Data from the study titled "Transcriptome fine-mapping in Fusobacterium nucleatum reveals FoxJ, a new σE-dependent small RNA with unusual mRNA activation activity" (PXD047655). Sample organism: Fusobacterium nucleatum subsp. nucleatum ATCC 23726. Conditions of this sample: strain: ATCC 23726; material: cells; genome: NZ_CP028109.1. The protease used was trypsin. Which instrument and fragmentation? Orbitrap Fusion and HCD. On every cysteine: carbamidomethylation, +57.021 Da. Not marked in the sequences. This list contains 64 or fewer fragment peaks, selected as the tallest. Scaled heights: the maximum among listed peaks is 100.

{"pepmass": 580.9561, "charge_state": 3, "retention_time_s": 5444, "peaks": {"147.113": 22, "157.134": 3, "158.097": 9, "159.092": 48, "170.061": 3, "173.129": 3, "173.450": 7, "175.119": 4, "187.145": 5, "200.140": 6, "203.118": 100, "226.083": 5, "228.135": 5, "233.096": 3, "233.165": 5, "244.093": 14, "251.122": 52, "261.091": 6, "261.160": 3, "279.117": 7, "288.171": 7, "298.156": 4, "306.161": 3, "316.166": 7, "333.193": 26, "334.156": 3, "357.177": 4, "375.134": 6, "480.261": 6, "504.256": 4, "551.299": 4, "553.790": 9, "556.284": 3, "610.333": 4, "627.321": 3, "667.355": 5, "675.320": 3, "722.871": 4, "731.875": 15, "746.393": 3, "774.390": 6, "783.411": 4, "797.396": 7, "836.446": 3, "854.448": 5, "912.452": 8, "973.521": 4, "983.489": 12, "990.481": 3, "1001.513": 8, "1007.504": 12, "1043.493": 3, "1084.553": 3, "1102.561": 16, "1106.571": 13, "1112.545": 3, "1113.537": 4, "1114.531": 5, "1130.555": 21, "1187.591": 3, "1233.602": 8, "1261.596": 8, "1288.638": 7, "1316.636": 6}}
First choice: FMENIVGRNEAFWK, probability 99%
PTMs: none
Elemental formula: C80H117N21O21S
Bonds covered: 10 of 13
Species: Fusobacterium nucleatum
Interpreted peaks:
147.113,y1+
159.092,imm(W)
200.140,int NI-CO
226.083,int EN-H2O
228.135,int NI
233.096,int ME-CO
244.093,int EN
251.122,a2+
261.091,int ME
279.117,b2+
306.161,int FW-CO
316.166,y2-NH3+
333.193,y2+
334.156,int FW
357.177,int ENI
375.134,int MEN
480.261,y3+
504.256,y8++
551.299,y4+
553.790,y9++
610.333,y10++
667.355,y11++
722.871,y12-H2O++
731.875,y12++
797.396,y13++
990.481,y8-NH3+
1007.504,y8+
1106.571,y9+
1233.602,a11+
1261.596,b11+